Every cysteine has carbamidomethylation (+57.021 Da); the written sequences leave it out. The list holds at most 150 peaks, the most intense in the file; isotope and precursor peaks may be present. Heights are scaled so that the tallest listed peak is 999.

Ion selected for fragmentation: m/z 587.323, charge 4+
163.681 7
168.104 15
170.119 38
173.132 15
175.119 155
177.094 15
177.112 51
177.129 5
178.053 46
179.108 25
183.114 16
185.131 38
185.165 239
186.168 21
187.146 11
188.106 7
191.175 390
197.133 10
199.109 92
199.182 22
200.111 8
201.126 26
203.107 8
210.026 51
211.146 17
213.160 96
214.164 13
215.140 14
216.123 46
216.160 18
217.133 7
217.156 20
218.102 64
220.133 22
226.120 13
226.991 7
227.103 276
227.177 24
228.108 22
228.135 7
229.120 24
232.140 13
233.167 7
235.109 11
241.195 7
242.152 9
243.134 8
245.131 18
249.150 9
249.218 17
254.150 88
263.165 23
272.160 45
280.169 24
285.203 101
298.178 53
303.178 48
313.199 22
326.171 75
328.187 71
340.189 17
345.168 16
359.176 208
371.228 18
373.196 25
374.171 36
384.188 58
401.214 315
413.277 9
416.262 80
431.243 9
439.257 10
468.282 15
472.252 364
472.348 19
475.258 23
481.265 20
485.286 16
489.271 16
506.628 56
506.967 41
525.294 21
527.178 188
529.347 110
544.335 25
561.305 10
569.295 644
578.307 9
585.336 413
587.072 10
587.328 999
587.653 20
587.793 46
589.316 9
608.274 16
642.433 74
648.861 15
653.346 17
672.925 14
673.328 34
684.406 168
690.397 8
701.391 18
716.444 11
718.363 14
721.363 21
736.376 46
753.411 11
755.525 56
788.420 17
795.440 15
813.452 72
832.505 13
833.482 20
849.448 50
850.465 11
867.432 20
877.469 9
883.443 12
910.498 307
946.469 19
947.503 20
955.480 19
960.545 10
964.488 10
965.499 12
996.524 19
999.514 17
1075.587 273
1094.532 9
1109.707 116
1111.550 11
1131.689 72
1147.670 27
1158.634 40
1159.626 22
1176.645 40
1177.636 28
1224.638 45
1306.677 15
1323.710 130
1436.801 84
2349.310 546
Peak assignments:
ion	m/z
y1 +R	175.119
y3 +PE	401.214
y4 +A	472.252
y5 +I	585.336
y6 +V	684.406
y7 +E	813.452
y8 +P	910.498
b2 +VL	213.160
b3 +D	328.187
b11	1323.710
y3-NH3	384.188
y7-H2O	795.440
b11-NH3	1306.677
b11-H2O^2	653.346
a2	185.165
precursor^4	587.328
int PEV	326.171
int LPE	340.189
int PFE	374.171
int LPEV	439.257
int LDLF	489.271
int PFESF	608.274
a2+i	186.168
b2+i	214.164
Potential peptides:
1) VLDLFKPFESFLPEVIAPER (prob. 0.99)
Molecular formula: C113H172N24O30; Matched intensity: 40%; Protein match: Protein transport protein SEC61 (SEC61, P32915); Position in protein: 6-25; Taxon: Saccharomyces cerevisiae; Precursor neutral mass: 2345.263 Da; Residues whose order the peaks leave open: V1-L2, L4-F11, P18-E19

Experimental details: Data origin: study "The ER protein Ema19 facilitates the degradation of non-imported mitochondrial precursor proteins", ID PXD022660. The study covers Chlamydomonas reinhardtii and Saccharomyces cerevisiae. Sample details: material: cell lysate; medium: full medium with 2% glucose; extract: GFP-Trap co-immunoprecipitation, on-bead tryptic digest. The protein sample was treated with trypsin for digestion. Instrument | Q Exactive HF. Processing: isotope clusters collapsed and converted to charge 1; other peaks left as measured.